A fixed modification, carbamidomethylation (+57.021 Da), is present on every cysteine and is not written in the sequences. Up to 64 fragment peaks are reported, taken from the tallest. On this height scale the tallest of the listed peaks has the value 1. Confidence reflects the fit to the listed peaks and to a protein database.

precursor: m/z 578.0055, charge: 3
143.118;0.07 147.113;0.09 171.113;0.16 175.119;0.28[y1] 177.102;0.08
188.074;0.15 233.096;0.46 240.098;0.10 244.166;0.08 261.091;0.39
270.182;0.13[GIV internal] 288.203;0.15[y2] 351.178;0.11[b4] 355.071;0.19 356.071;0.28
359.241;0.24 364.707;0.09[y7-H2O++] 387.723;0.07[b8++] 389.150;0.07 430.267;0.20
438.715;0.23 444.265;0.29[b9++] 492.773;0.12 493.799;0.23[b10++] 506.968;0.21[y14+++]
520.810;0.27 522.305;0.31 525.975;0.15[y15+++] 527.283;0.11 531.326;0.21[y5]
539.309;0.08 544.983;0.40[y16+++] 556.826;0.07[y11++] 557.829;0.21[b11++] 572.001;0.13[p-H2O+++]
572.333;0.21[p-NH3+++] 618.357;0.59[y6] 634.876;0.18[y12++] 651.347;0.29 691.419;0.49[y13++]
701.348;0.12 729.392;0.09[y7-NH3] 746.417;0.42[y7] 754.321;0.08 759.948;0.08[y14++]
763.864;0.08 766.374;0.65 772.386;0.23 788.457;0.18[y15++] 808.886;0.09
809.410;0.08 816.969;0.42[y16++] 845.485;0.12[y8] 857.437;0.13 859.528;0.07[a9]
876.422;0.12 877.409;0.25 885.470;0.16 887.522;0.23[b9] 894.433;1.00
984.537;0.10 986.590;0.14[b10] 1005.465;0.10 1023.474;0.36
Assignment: VGGHLRPGIVQSGSVIR
Confidence: 99%
Modified residues: none
Formula: C75H130N26O21
Calculated mass: 1730.9904 Da
Matched intensity: 44%
Backbone bonds with an ion: 13 of 16
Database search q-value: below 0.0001
Order taken from the database: P7-G8, G13-V15
Probably co-isolated: MEQDEYALR (2+, m/z 577.76): b2 261.091, y3 359.241, b3 389.150, y4 522.305, y5 651.347, y6 766.374, y7 894.433, y8 1023.474

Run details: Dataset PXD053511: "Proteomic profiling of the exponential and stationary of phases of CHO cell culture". The sample was prepared from Cricetulus griseus. Conditions of this sample: strain: CHO-K1GS (non-antibody producing); material: cell pellet; medium: CD FortiCHO with 4 mM L-glutamine; treatment: cycloheximide before harvest; dose: 100 µg/ml for 5 min; time: 96 h (exponential phase). Protease for the digest: trypsin. Which instrument and fragmentation? Orbitrap Eclipse and HCD.